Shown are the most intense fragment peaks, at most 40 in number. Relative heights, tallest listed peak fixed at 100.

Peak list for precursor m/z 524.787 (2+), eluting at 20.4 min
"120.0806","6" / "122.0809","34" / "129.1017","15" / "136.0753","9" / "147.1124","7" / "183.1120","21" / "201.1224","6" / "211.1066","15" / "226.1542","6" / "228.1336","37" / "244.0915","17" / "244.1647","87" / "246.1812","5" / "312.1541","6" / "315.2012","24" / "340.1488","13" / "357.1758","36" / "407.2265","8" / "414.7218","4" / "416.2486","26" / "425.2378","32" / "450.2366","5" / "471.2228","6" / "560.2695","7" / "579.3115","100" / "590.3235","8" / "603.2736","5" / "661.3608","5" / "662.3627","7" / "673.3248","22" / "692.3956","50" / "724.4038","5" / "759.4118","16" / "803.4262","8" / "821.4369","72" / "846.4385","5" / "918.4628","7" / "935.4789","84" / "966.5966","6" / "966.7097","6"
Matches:
1. INEIYTAPK, 0.99
PTMs: none; Monoisotopic mass: 1047.5601 Da; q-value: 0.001; From protein: Galactokinase (SS50377_19102, V6LCI3); Position in protein: 4-12; Protein's organism: Spironucleus salmonicida; Neutral mass: 1047.559 Da; Stretches of unproven order: none
Labelled peaks: 147.11 is y_1 +K | 244.16 is y_2 +P | 315.20 is y_3 +A | 416.25 is y_4 +T | 579.31 is y_5 +Y | 692.40 is y_6 +I | 821.44 is y_7 +E | 935.48 is y_8 +N | 228.13 is b_2 +IN | 357.18 is b_3 +E | 129.10 is y_1-H2O | 226.15 is y_2-H2O | 803.43 is y_7-H2O | 211.11 is b_2-NH3 | 340.15 is b_3-NH3 | 244.09 is internal-NE | 136.08 is immonium Y

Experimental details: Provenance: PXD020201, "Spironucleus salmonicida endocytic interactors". Sample: Spironucleus salmonicida. Sample details: extract: native anti-HA co-immunoprecipitation eluate. Proteins were subjected to digestion with trypsin. Instrument for these spectra: Orbitrap Fusion Lumos.